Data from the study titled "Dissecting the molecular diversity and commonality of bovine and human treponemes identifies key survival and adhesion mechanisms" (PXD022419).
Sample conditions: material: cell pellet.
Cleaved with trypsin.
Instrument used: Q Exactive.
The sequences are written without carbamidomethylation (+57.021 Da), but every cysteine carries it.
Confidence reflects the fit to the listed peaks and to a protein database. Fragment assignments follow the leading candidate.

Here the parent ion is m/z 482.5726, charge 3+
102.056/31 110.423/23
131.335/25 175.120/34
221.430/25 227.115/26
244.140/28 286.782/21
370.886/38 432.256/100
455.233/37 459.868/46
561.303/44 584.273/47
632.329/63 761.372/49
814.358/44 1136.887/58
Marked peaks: y(1) (175.12); y(4) (432.26); y(5) (561.30); y(6) (632.33); y(7) (761.37); b(2) (244.14); b(4) (455.23); b(5) (584.27); b(7) (814.36); b(2)-NH3 (227.12); imm(E) (102.06)
Matches:
- SRPNETEAEAVSR 0.99
Modifications: none | Precursor mass error: +3.7 ppm | Matched intensity: 68% | Cleavages seen: 8 of 12 | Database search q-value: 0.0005 | Precursor neutral mass: 1444.696 Da